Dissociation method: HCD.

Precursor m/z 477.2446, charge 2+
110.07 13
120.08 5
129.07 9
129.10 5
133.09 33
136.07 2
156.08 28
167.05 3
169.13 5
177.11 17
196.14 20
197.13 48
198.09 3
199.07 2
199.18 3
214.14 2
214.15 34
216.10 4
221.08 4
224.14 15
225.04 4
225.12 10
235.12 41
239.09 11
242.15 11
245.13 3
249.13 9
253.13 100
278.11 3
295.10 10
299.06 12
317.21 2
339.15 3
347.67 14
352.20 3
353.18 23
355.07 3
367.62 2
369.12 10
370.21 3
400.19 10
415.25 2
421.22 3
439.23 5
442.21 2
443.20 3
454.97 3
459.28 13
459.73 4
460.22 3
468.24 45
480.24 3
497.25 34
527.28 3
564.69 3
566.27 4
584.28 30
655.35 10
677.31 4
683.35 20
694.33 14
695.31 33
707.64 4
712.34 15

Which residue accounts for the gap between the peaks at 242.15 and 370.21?
Here the gap is 128.06, a match for glutamine (Q) with its residue mass of 128.06.

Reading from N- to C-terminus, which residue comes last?
Histidine (H)

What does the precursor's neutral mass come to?
That works out to 952.475 Da: (m/z − 1.00728) × 2.

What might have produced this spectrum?
* QIQSPFPH: 99%

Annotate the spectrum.
y1 +H at 156.08; y2 +P at 253.13; y3 +F at 400.19; y4 +P at 497.25; y4^2 at 249.13; y5 +S at 584.28; y6 +Q at 712.34; b2 +QI at 242.15; b3 +Q at 370.21; y2-H2O at 235.12; y5-H2O at 566.27; y6-H2O at 694.33; y6-NH3 at 695.31; y6-H2O^2 at 347.67; b2-H2O at 224.14; b2-NH3 at 225.12; b3-H2O at 352.20; b3-NH3 at 353.18; b4-H2O at 439.23; b6-H2O at 683.35; a2 at 214.15; p-H2O^2 at 468.24; QS-H2O internal at 198.09; QS internal at 216.10; PF internal at 245.13; Imm-H at 110.07; Imm-F at 120.08

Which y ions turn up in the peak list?
y1, y2, y3, y4, y5 and y6.

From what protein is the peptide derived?
Protein shisa-2 homolog (SHISA2, Q6UWI4), residues 275 to 282.